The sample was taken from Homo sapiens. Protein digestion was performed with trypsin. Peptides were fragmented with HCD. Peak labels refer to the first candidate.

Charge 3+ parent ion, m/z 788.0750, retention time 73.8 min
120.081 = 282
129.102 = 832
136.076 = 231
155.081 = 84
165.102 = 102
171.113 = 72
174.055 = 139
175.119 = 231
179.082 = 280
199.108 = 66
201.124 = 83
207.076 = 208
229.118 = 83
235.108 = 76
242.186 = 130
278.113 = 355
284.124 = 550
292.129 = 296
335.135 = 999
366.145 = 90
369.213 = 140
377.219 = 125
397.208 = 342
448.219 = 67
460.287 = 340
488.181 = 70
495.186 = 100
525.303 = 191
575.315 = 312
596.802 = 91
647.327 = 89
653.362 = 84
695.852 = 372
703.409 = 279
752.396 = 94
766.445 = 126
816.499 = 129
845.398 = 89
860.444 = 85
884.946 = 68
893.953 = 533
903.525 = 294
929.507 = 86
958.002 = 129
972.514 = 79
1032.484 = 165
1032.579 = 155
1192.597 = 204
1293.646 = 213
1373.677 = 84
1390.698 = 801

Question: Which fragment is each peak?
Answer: 175.119: y1 | 460.287: y4 | 575.315: y5 | 703.409: y6 | 816.499: y7 | 903.525: y8 | 1192.597: y10 | 596.802: y10²⁺ | 1293.646: y11 | 647.327: y11²⁺ | 1390.698: y12 | 695.852: y12²⁺ | 752.396: y13²⁺ | 893.953: y16²⁺ | 958.002: y17²⁺ | 207.076: b1 | 278.113: b2 | 335.135: b3 | 448.219: b4 | 972.514: b9 | 1373.677: y12-NH3 | 884.946: y16-H2O²⁺ | 179.082: a1 | 155.081: internal-PG | 171.113: internal-GL | 199.108: internal-PT | 201.124: internal-SL | 242.186: internal-LK | 284.124: internal-PGE | 397.208: internal-PGEL | 488.181: internal-PTC(cam)E | 136.076: immonium Y

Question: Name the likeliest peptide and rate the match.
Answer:
* (carb)-YAGLKPGELPTC(cam)ESLKDTIAR (prob. 99%)